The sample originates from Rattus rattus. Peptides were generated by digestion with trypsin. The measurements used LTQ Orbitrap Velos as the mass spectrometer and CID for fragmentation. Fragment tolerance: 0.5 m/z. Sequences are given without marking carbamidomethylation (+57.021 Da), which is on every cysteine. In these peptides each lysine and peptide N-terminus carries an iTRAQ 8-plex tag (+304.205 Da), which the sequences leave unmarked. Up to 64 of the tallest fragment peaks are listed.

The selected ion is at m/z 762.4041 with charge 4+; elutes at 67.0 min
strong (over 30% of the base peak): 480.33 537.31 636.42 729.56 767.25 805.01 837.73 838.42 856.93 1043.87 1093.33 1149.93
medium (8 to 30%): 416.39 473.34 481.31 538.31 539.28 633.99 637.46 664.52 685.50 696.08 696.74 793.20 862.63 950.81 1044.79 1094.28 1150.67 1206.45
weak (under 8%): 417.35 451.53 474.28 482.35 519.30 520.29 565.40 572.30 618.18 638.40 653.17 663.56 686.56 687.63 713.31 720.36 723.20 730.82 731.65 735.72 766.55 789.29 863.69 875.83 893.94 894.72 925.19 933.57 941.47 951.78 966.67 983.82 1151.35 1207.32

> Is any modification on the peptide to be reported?
Yes. Mods: oxidation on M2 and oxidation on M21.

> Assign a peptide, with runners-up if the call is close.
AM(+15.99)QDAEVSKSDIGEVILVGGM(+15.99)TR
Confidence in the match: 99%

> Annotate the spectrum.
y5 at 537.31; y6 at 636.42; b15^2 at 1093.33; y4 at 480.33; b14^2 at 1043.87; b16^2 at 1149.93; y5 M+1 at 538.31; b12^2 at 950.81; y6 M+1 at 637.46; b17^2 at 1206.45; b9^2 at 793.20; y8 at 862.63; y4 M+1 at 481.31; b6 at 966.67; y8 M+1 at 863.69; b4 at 766.55; y5-18 at 519.30